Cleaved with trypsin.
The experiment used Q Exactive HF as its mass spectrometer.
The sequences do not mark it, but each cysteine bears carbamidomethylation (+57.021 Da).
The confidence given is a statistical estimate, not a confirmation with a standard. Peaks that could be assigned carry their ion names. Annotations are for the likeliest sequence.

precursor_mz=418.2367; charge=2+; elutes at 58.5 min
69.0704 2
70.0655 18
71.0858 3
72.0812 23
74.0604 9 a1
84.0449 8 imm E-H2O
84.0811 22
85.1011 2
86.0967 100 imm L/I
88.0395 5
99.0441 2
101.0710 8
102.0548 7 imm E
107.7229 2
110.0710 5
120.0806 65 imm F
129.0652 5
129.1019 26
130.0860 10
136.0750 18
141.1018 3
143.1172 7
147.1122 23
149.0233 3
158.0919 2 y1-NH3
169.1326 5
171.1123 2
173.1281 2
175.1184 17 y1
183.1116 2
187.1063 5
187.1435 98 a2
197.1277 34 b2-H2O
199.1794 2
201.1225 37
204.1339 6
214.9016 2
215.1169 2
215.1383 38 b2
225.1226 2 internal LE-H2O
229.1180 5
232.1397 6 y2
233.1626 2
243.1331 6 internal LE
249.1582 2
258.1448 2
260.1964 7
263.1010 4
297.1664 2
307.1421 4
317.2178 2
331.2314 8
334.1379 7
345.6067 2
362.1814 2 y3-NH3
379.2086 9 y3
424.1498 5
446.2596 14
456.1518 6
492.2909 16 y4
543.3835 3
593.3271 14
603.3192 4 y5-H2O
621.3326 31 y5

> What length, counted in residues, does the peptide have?
Number of residues: 7.

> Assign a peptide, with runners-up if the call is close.
TLELFGR
Certainty: 0.99
Runners-up: none close